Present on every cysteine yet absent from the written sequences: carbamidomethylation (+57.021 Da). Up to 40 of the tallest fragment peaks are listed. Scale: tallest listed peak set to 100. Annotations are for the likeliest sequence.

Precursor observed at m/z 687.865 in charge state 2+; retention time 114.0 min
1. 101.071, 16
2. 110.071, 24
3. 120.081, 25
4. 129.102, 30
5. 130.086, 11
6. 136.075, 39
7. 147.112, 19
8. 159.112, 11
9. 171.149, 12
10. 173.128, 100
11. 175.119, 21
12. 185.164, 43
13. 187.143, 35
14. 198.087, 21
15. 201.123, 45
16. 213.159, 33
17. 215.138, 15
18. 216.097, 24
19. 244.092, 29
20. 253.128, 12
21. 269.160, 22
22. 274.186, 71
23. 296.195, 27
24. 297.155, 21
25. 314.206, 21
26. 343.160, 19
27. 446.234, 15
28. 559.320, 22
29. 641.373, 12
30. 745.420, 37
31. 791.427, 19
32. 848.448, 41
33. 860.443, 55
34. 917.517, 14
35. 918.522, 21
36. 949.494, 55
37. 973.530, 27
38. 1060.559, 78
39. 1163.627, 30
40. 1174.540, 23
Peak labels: y1 +R = 175.12, y2 +V = 274.19, y4 +GD = 446.23, y5 +L = 559.32, y7 +SV = 745.42, y8 +D = 860.44, y9 +L = 973.53, y10 +S = 1060.56, b3 +AGS = 216.10, b3-H2O = 198.09, b4-H2O = 297.16, a2 = 101.07
Best hit: AGSVSLDSVLGDVR [near certain]
Modified residues: none | Chemical formula: C57H99N17O22 | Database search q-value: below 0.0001 | Precursor neutral mass: 1373.715 Da
Likely also present: IVTITGPTDAIFK, charge 2, m/z 688.40; its peaks: y1 = 147.11, b2 = 213.16, b3 = 314.21, y7 = 791.43, y8 = 848.45, y9 = 949.49, y11 = 1163.63

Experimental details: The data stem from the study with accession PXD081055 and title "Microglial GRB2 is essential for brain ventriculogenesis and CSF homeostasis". Material from Mus musculus was analysed. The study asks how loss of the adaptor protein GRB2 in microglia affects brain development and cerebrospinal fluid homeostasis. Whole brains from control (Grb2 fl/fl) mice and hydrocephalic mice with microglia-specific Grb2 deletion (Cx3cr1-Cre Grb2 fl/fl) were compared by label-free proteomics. The sample: material: whole brain; genotype: wild type (Grb2 fl/fl control). Protease used: trypsin. Fragmentation was carried out by HCD, with Q Exactive Plus as the instrument.